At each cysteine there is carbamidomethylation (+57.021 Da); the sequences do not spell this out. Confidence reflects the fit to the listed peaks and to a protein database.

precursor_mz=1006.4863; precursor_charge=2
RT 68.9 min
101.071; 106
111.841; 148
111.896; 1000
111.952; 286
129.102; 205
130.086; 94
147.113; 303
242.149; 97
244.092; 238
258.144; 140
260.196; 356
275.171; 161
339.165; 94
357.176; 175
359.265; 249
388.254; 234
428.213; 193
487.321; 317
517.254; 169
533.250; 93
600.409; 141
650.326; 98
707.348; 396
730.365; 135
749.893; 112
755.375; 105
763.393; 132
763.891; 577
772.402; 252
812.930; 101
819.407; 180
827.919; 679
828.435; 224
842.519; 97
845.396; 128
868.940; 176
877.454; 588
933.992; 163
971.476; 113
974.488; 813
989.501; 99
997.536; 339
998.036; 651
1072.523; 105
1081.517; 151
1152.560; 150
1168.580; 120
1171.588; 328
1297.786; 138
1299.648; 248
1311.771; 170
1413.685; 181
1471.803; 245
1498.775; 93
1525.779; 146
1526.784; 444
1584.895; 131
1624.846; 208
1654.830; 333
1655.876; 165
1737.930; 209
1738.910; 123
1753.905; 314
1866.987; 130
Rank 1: M(+15.99)AELGTQLAHVDGGVPNMR (prob. 0.80) or other (prob. 0.20)
Observed mass: 2010.958 Da
Annotation:
mz,ion
517.25,y4
730.37,y7
845.40,y8
1081.52,y10
1152.56,y11
974.49,precursor-64^2
101.07,imm(Q)
Probable co-eluting peptide: ENIALCGSSNRPIIVLQK/2 at m/z 1006.55, with y1 147.11, b2 244.09, y2 275.17, b3 357.18, y3 388.25, b4 428.21, y4 487.32, y5 600.41, y12 1311.77, y13 1471.80, b14 1525.78, y14 1584.90, b15 1624.85, b16 1737.93

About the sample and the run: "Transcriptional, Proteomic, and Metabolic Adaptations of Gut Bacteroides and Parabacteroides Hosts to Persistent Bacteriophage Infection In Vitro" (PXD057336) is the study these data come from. The sample was digested using trypsin. Spectra from Orbitrap Exploris 480, fragmentation method HCD.